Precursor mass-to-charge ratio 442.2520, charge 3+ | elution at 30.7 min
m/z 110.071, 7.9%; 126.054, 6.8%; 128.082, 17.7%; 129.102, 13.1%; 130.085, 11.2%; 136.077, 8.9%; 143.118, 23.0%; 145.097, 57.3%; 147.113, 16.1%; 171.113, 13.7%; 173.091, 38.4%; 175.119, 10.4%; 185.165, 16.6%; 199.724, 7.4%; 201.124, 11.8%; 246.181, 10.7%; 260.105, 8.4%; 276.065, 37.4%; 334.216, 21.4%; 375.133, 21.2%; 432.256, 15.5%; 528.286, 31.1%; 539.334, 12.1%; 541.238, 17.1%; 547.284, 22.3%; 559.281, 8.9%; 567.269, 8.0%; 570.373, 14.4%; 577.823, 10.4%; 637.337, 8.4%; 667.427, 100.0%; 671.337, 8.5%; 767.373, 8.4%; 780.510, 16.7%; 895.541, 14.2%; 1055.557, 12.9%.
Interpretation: VAVC(cam)DIPPRGLK - secure, 99%
Matched intensity: 53%
Order not shown by the fragments: V1-A2, P8-L11
Peak identities: {"y6": 667.427, "internal-C(cam)D": 276.065, "y9(2+)": 528.286, "a2": 143.118, "y6(2+)": 334.216, "internal-VC(cam)D": 375.133, "y7": 780.510, "y1": 147.113, "y5": 570.373, "y8": 895.541, "b2": 171.113, "y1-18": 129.102, "y1-17": 130.085, "y10(2+)": 577.823, "internal-VC(cam)": 260.105}

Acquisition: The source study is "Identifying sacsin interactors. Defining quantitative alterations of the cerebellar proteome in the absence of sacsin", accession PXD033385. The study's record names Homo sapiens and Mus musculus. Sample conditions: strain: C57BL/6; material: cerebellum; genotype: Sacs knockout; extract: whole tissue lysate (8 M urea); method: Orbitrap Exploris 480. enzyme=trypsin. Note that fragmentation was by HCD.